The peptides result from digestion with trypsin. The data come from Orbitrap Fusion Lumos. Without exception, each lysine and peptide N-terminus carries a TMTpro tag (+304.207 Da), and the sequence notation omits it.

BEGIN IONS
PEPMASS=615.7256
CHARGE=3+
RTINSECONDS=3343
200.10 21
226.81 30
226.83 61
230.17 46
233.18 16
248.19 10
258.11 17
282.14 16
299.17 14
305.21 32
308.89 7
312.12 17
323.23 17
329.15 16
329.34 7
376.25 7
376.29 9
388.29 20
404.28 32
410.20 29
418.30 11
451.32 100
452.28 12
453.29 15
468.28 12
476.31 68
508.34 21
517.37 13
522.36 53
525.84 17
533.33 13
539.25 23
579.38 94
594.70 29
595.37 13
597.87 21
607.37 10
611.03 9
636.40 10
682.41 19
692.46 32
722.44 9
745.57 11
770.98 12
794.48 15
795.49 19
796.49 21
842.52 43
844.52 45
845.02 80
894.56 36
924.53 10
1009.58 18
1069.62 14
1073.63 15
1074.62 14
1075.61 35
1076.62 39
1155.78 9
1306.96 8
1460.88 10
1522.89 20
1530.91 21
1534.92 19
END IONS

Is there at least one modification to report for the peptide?
Yes, modified as follows: deamidation on N3.

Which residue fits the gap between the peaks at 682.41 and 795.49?
The residue matching the gap of 113.08 is leucine or isoleucine (L/I), residue mass 113.08.

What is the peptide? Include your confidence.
{"VKN(deam)VLSSGK": "99%"}

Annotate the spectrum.
305.21: intact tag; 376.29: a1+; 404.28: b1+; 451.32: y1+; 476.31: b3++; 508.34: y2+; 525.84: b4++; 595.37: y3+; 682.41: y4+; 795.49: y5+; 894.56: y6+; 1009.58: y7+

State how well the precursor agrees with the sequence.
m/z (calc) = 615.7257; error = -0.2 ppm.

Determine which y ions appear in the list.
y1, y2, y3, y4, y5, y6 and y7.